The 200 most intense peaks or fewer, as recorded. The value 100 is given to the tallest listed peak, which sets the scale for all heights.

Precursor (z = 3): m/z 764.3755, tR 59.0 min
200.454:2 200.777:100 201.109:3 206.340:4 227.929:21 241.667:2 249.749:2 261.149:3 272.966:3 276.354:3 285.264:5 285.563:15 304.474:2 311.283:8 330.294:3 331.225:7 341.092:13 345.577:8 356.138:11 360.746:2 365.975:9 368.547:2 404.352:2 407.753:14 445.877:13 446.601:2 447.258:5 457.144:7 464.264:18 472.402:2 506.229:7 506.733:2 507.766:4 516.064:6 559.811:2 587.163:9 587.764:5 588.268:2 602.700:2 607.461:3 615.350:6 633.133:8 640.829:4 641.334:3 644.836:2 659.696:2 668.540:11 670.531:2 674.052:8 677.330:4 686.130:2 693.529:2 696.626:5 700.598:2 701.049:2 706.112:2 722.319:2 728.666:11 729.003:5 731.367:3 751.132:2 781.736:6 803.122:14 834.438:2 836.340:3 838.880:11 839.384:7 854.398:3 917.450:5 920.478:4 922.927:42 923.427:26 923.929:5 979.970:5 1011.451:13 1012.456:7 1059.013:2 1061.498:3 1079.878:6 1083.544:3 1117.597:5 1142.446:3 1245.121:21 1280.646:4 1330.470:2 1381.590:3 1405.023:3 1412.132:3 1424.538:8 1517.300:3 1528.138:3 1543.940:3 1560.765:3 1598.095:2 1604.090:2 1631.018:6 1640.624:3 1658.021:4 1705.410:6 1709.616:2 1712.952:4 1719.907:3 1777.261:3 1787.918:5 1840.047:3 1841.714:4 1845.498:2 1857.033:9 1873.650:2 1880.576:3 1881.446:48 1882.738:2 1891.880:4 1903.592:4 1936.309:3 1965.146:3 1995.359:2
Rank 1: GLYLPAPYEIYPYFFVDSH (less likely, 25%)
Explained peaks:
447.26	b4+
506.23	y8++
506.73	y8++ isotope
587.76	y9++
588.27	y9++ isotope
615.35	b6+
838.88	y13++
839.38	y13++ isotope
922.93	y15++
923.43	y15++ isotope
923.93	y15++ 2nd isotope
1011.45	y8+
1012.46	y8+ isotope
1117.60	b10+
1280.65	b11+

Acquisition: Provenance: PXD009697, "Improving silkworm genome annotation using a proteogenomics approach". Material from Bombyx mori was analysed. The proteins were cleaved with trypsin. Spectra from LTQ Orbitrap.